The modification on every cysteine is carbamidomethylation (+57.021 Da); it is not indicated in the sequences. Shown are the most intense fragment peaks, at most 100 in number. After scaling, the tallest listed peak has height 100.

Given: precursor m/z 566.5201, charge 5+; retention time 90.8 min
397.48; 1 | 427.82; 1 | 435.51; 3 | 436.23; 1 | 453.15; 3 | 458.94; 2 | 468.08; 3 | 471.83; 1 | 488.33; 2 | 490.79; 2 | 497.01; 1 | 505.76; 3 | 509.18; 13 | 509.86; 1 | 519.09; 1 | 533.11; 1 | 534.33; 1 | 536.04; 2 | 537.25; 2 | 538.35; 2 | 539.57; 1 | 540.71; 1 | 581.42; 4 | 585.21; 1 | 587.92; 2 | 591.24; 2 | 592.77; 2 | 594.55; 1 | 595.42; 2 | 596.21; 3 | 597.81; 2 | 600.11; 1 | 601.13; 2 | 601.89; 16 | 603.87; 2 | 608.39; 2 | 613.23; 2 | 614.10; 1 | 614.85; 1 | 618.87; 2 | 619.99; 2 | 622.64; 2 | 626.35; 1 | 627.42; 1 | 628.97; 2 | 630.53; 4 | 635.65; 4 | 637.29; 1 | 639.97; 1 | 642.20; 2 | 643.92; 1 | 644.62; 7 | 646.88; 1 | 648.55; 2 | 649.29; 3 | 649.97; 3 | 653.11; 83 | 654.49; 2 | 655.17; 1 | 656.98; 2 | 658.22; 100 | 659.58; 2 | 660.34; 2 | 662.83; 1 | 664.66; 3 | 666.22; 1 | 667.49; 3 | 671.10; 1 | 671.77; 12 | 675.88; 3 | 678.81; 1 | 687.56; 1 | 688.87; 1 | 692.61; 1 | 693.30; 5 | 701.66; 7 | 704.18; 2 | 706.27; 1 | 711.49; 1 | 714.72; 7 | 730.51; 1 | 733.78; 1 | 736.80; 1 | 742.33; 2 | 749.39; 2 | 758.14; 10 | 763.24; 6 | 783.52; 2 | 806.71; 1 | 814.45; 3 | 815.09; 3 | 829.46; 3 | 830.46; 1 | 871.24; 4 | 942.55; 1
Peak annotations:
y14+++: 509.18
b11++: 653.11
y12++: 658.22
b13++: 758.14
b14++: 814.45
Likeliest peptide: DVKSQKVEFENPLILLSEKKVSAVQ [0.90]
Chemical formula: C127H214N32O40 | Calculated mass: 2827.5695 Da | Error: -1.9 ppm | Intensity explained: 50% | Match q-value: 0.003 | Organism: Schizosaccharomyces pombe | Order taken from the database: D1-N11, P12-L13, L15-Q25

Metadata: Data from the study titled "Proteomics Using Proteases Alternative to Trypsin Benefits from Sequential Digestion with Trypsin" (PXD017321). Sample organism: Schizosaccharomyces pombe OY26. Conditions of this sample: strain: oy26; material: whole cell lysate; extract: in-gel digest with AspN. Proteins were proteolysed with Asp-N. Data were collected with CID fragmentation on LTQ Orbitrap Elite. MS2 resolution: low (0.5 m/z tolerance).